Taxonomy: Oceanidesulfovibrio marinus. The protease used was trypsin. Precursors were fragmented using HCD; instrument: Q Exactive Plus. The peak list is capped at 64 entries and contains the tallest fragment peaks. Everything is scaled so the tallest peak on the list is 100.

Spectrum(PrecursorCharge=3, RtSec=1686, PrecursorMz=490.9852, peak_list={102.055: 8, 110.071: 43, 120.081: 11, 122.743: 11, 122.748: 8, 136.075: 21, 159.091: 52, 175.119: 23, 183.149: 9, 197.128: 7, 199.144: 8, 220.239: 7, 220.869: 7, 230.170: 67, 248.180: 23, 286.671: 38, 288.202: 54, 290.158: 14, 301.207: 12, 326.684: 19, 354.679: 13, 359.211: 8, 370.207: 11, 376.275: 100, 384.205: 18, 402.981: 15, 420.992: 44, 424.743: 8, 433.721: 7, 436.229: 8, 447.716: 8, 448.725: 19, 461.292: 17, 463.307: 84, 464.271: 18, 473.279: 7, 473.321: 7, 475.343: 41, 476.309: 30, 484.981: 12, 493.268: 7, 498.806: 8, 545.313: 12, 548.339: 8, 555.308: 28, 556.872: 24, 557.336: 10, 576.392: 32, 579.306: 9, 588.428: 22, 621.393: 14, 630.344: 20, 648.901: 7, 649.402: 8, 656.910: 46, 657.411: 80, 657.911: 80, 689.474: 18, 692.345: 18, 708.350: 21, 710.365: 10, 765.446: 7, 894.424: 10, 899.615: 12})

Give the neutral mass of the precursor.
Mass (neutral) 1469.934 Da, computed as (m/z − 1.00728) × 3.

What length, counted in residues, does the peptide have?
The peptide is 9 residues long.

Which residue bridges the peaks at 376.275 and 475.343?
The two peaks differ by 99.068; this matches valine (V), residue mass 99.068.

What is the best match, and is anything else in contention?
(+229.16)-EGRPLTLVK(+229.16)
Probability correct: 0.99
Other possibilities: none

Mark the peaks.
102.055 E immonium
230.170 tag ion
286.671 b3++
326.684 b4-NH3++
359.211 b1
376.275 y1
475.343 y2
484.981 prec-H2O+++
498.806 b7++
548.339 b8++
555.308 b3-NH3
556.872 y8++
588.428 y3
689.474 y4
765.446 b5-NH3
899.615 y6

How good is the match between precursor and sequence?
The expected m/z is 490.9851, making the error +0.2 ppm.

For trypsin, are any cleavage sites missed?
Zero.